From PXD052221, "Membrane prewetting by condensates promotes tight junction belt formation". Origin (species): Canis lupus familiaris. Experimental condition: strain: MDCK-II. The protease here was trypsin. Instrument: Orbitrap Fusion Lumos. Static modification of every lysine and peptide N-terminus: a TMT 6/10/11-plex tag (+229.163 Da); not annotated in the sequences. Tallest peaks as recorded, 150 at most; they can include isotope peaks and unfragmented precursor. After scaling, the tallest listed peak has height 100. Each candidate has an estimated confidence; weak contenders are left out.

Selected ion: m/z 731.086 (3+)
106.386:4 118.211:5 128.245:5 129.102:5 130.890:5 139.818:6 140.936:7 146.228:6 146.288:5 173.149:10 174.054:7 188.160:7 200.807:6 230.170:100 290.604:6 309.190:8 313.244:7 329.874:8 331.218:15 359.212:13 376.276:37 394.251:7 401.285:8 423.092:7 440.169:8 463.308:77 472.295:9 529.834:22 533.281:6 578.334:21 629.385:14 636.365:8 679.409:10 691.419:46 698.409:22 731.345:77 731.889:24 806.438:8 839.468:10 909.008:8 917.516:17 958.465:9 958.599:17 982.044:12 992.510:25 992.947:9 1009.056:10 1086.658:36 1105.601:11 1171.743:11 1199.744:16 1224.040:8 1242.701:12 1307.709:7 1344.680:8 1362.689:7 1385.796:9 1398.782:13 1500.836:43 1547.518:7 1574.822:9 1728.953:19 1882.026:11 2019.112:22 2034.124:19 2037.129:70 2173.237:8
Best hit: ELKEQLGEDIDSK
Assignment confidence: firm, 99%
Alternatives: none
Calculated mass: 2190.2352 Da
Share of listed intensity explained: 48%
Backbone bonds with an ion: 11 of 12
Assignments:
376.276 → y1
463.308 → y2
578.334 → y3
691.419 → y4
806.438 → y5
992.510 → y7
1105.601 → y8
1362.689 → y10
359.212 → b1
472.295 → b2
958.599 → b4
1086.658 → b5
1199.744 → b6
1385.796 → b8
1500.836 → b9
1728.953 → b11
1344.680 → y10-H2O
331.218 → a1
1171.743 → a6
230.170 → tag ion